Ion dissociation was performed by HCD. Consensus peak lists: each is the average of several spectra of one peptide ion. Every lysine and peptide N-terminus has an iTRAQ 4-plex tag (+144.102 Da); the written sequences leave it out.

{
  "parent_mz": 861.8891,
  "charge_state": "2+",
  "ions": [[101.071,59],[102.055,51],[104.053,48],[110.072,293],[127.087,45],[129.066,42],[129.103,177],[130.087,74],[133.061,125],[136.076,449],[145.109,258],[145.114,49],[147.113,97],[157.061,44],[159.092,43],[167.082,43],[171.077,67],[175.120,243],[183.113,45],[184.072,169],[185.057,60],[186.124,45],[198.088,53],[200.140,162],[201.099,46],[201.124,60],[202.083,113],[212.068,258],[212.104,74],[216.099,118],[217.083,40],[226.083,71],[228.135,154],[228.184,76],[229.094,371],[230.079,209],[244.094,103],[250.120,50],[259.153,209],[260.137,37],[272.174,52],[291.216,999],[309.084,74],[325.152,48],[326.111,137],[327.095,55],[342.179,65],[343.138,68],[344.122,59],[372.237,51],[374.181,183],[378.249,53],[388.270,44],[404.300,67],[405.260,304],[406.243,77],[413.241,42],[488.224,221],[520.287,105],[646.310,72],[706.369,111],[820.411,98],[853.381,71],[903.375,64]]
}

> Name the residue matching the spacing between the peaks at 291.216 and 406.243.
A gap of 115.027 fits aspartate (D), residue mass 115.027.

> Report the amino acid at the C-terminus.
K, that is, lysine.

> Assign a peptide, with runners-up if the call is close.
#1 NDNWNDNWNDK, 99%

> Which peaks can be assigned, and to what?
145.109 -> intact tag; 159.092 -> imm(W); 259.153 -> b1; 291.216 -> y1; 344.122 -> int. NDN; 374.181 -> b2; 406.243 -> y2; 488.224 -> b3; 520.287 -> y3; 706.369 -> y4; 820.411 -> y5; 853.381 -> precursor-17^2+; 903.375 -> b6

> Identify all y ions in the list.
y1, y2, y3, y4 and y5.

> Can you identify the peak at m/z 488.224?
At m/z 488.224: b3, corresponding to the first 3 residues (NDN), charge 1+.

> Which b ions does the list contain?
b1, b2, b3 and b6.